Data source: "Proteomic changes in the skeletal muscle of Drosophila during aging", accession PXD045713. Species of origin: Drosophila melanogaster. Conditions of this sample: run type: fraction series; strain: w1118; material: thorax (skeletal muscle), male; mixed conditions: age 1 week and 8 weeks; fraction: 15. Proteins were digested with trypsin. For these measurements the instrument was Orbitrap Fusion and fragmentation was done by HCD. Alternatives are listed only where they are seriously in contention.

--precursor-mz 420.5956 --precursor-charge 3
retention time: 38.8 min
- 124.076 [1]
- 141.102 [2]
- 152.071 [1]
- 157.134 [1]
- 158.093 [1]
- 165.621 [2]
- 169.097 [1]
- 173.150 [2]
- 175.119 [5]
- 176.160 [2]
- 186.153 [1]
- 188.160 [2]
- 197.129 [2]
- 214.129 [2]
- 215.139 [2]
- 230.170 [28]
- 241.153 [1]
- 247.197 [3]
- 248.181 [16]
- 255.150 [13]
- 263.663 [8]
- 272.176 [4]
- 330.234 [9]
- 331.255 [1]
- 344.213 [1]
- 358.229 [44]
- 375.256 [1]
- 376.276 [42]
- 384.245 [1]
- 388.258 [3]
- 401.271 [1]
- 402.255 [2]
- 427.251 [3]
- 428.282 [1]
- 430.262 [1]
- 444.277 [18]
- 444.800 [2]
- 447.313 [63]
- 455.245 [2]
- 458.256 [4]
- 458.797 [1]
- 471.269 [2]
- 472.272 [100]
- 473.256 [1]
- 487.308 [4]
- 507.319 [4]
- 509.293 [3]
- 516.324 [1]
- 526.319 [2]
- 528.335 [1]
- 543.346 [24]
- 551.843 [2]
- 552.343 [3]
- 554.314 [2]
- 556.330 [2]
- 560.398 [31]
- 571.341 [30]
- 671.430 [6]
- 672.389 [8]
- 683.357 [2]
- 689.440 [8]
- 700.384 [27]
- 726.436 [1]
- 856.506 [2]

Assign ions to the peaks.
376.276: y1 +K(+229.16) | 447.313: y2 +A | 560.398: y3 +L | 689.440: y4 +E | 358.229: b1 +(+229.16)-Q | 472.272: b2 +N | 571.341: b3 +V | 700.384: b4 +E | 671.430: y4-H2O | 455.245: b2-NH3 | 554.314: b3-NH3 | 683.357: b4-NH3 | 330.234: a1 | 444.277: a2 | 543.346: a3 | 672.389: a4 | 230.170: cleaved tag

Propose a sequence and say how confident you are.
(+229.16)-QNVELAK(+229.16)
Confidence in the match: 99%

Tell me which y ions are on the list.
y1, y2, y3 and y4.

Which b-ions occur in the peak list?
b1, b2, b3 and b4.

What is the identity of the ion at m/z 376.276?
Peak at m/z 376.276, assigned y1: the last residue (K), charge 1+.

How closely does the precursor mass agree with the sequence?
Compared with the calculated m/z (420.5956), the error amounts to -0.1 ppm.